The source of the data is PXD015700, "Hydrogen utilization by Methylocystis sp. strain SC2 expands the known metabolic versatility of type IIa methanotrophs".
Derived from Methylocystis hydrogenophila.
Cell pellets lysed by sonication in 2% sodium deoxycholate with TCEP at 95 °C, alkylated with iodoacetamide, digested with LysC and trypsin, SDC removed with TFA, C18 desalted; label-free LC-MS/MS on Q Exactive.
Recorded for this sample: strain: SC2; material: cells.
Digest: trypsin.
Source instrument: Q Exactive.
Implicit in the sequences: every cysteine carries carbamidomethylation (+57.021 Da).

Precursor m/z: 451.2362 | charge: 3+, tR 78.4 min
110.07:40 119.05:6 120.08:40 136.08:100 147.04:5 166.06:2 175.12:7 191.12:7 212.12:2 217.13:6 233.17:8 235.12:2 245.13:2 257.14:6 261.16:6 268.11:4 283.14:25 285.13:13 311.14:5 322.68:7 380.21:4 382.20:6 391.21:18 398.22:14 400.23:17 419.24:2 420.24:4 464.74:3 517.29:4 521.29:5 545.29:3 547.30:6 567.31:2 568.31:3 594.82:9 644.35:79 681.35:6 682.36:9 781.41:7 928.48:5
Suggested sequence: YFLFHPFPQR [secure, 99%]
PTMs: none | Calculated mass: 1350.6873 Da | Intensity explained: 87% | Backbone bonds with an ion: 8 of 9 | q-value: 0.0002 | Protein match: TonB-dependent receptor (F7D13_11040, A0ABX6EM50) | Neutral mass: 1350.687 Da | Residues whose order the peaks leave open: P8-Q9
Interpreted peaks:
110.07 40 immonium H
119.05 6 ?
120.08 40 immonium F
136.08 100 immonium Y
147.04 5 ?
166.06 2 ?
175.12 7 y1
191.12 7 ?
212.12 2 ?
217.13 6 int. PF-CO
233.17 8 int. FL-CO
235.12 2 int. HP
245.13 2 int. PF
257.14 6 int. FH-CO
261.16 6 int. FL
268.11 4 ?
283.14 25 a2
285.13 13 int. FH
311.14 5 b2
322.68 7 y5 2+
380.21 4 ?
382.20 6 ?
391.21 18 y6 2+
398.22 14 int. LFH
400.23 17 y3
419.24 2 ?
420.24 4 ?
464.74 3 y7 2+
517.29 4 ?
521.29 5 y8 2+
545.29 3 int. FLFH
547.30 6 y4
567.31 2 ?
568.31 3 ?
594.82 9 y9 2+
644.35 79 y5
681.35 6 ?
682.36 9 ?
781.41 7 y6
928.48 5 y7